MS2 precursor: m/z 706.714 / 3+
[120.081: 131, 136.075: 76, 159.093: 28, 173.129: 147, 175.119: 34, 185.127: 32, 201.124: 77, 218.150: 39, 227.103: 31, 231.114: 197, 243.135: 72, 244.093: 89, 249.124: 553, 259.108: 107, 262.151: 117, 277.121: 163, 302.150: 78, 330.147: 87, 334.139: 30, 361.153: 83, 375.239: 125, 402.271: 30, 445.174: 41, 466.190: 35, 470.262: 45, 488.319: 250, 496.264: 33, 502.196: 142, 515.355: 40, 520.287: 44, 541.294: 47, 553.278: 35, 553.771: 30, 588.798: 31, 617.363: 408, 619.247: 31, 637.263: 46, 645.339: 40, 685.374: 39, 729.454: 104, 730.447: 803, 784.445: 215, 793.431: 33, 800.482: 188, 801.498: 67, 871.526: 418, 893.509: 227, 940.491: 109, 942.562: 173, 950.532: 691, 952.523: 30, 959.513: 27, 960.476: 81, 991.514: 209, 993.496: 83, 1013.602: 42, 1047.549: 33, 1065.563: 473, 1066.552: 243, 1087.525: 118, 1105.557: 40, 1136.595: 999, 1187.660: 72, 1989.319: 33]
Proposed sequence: SLVTHFVSSM[Oxidation]AAAADVLALAK
Assignment confidence: 0.60
Other candidates: SIVTHFVSSM[Oxidation]AAAADVLALAK (0.35)
I/L variants: identical fragment masses.
Ions assigned (best match): 120.081: F immonium; 173.129: a2; 201.124: b2; 218.150: y2; 361.153: internal M[Oxidation]AAA; 402.271: y4; 515.355: y5; 520.287: b5-18; 553.278: b10^2; 588.798: b11^2; 685.374: b6; 729.454: y7; 784.445: b7; 800.482: y8; 871.526: y9; 940.491: b9-18; 942.562: y10; 959.513: y19^2; 1013.602: y11; 1087.525: b10-18

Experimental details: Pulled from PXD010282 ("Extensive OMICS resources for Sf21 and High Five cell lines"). The study's record names Spodoptera frugiperda and Trichoplusia ni. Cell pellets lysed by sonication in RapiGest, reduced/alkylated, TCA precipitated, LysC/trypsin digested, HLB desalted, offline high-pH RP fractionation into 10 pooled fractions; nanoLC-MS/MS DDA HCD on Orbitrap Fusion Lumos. Conditions of this sample: strain: High Five; material: cells; extract: tryptic peptides, high pH reversed-phase prefractionated; method: MaxQuant Andromeda peak list, HCD FTMS. Enzyme: trypsin. Multiply charged fragments may be listed at their singly charged m/z, since the data were charge-deconvoluted.